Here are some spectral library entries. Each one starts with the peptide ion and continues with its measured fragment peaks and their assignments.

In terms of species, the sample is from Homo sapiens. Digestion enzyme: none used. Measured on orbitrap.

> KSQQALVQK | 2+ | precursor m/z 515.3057
110.071,0.05
116.071,0.37
129.066,0.07
129.102,1.00 y_1-H2O
130.086,0.36 y_1-NH3
143.081,0.30
147.113,0.39 y_1
161.092,0.30
171.076,0.14
189.087,0.19
203.081,0.06
216.098,0.06
227.031,0.06
228.135,0.07
239.150,0.08
240.134,0.18
257.161,0.22 y_2-H2O
258.145,0.38 y_2-NH3
272.161,0.06
275.172,0.12 y_2
297.154,0.08
309.158,0.06
311.135,0.08
313.187,0.07 int(QAL)
374.240,0.12 y_3
398.201,0.07
415.194,0.14 int(SQQA)
424.219,0.06
471.729,0.09
472.252,0.07 b_4
487.324,0.05 y_4
497.234,0.06
526.264,0.11 b_5-NH3
528.279,0.10
541.187,0.05
543.289,0.14 b_5
558.362,0.08 y_5
625.328,0.11
626.277,0.20
628.379,0.07 a_6
639.346,0.09 b_6-NH3
654.271,0.06
656.373,0.22 b_6
667.301,0.06
695.298,0.06
713.307,0.41
727.326,0.23
737.307,0.07
754.372,0.14
755.319,0.18
755.440,0.21 b_7
772.343,0.08
797.456,0.09 y_7-NH3
806.366,0.08
823.391,0.10
824.377,0.27
841.402,0.93
855.383,0.23
856.375,0.13
883.376,0.12
884.485,0.06 y_8-NH3
901.391,0.09
901.505,0.11 y_8
942.451,0.13
Confidence in the match: very high, 99%

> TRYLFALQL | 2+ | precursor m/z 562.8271
110.071,0.06
120.081,0.34 Imm-F
129.102,0.05
131.118,0.03
132.102,0.19 y_1
136.076,0.19 Imm-Y
143.118,0.02
157.133,0.05 int(AL-CO)
173.128,0.03
184.073,0.03
185.128,0.03 int(AL)
191.118,0.02 int(FA-CO)
197.128,0.12
201.123,0.02
203.081,0.02
219.113,0.02 int(FA)
219.149,0.04
225.123,0.03
227.031,0.03
233.164,0.02
241.130,0.08 b_2-NH3
242.150,0.33 y_2-H2O
243.134,0.24 y_2-NH3
249.160,0.04 int(YL-CO)
253.658,0.01
257.124,0.02
258.156,0.06 b_2
260.161,0.05 y_2
269.162,0.03
277.155,0.03 int(YL)
332.197,0.01 int(LFA)
356.218,0.01 y_3-NH3
393.224,0.02 a_3
404.193,0.08 b_3-NH3
421.220,0.06 b_3
424.224,0.02 int(YLF)
429.270,0.02
459.226,0.02
476.262,0.02
505.800,0.02
506.308,0.06 a_4
517.276,0.04 b_4-NH3
534.304,0.11 b_4
551.330,0.02
560.319,0.01
578.296,0.01
605.341,0.02
653.377,0.22 a_5
664.345,0.02 b_5-NH3
680.388,0.05
681.371,0.39 b_5
724.414,0.70 a_6
735.382,0.01 b_6-NH3
751.425,0.03
752.409,1.00 b_6
793.472,0.04
837.498,0.60 a_7
865.494,0.28 b_7
882.521,0.03
965.557,0.11 a_8
976.613,0.04
993.555,0.07 b_8
1124.675,0.02
1125.478,0.03
Confidence in the match: very high, 99%